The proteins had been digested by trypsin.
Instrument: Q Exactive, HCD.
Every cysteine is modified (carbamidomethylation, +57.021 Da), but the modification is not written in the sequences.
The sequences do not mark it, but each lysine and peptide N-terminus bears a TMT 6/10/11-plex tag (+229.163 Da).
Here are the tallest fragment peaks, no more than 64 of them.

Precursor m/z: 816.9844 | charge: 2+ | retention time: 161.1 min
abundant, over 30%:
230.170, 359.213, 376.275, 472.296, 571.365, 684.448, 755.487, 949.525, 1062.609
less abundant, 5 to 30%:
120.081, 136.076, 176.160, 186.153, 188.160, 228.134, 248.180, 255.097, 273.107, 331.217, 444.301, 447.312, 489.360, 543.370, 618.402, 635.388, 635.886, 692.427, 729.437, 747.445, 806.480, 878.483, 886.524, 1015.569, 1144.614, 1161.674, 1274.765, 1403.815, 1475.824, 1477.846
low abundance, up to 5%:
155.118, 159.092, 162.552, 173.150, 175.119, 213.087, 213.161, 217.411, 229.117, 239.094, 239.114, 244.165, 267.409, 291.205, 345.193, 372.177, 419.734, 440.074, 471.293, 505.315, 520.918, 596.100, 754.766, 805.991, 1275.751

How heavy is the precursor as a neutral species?
With 1.00728 as the proton mass, (m/z − 1.00728) × 2 = 1631.954 Da.

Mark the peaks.
213.161 = internal LV, 230.170 = intact tag, 331.217 = a1, 359.213 = b1, 372.177 = internal EEL, 376.275 = y1, 444.301 = a2, 472.296 = b2, 489.360 = y2, 543.370 = a3, 571.365 = b3, 618.402 = y3, 684.448 = b4, 729.437 = y4-H2O, 747.445 = y4, 755.487 = b5, 878.483 = y5, 886.524 = b6, 949.525 = y6, 1015.569 = b7, 1062.609 = y7, 1144.614 = b8, 1161.674 = y8, 1274.765 = y9

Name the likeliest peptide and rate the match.
#1 ELVIAMEELK: secure

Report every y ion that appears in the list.
y1, y2, y3, y4, y5, y6, y7, y8 and y9.

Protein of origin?
Exocyst complex component 6B (EXOC6B, Q9Y2D4), residues 109 to 118.

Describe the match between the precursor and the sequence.
The error is -1.9 ppm, given a calculated m/z of 816.9860.

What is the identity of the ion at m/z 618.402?
m/z 618.402: y3, the last 3 residues (ELK), charge 1+.